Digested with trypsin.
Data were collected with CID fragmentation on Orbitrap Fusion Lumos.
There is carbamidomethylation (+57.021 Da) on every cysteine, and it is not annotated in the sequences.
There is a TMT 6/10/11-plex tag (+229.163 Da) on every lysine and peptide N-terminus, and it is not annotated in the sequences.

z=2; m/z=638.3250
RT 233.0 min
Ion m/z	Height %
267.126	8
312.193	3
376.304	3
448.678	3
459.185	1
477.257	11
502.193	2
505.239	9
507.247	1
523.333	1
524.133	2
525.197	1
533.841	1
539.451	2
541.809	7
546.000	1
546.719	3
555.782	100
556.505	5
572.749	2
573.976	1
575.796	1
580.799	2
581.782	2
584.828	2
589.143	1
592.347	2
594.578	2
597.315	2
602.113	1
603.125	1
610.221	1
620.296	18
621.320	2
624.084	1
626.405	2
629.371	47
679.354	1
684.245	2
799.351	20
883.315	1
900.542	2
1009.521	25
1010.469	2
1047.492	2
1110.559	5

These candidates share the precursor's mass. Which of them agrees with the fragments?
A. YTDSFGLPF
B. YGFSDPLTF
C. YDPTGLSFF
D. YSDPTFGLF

YGFSDPLTF, labeled B. The matched b and y ions number 1 for A, 7 for B, 1 for C and 1 for D.

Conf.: 99%
Marked peaks: y2 267.126, y4 477.257, y6 679.354, b3 597.315, b5 799.351, b7 1009.521, b8 1110.559, internal PLT 312.193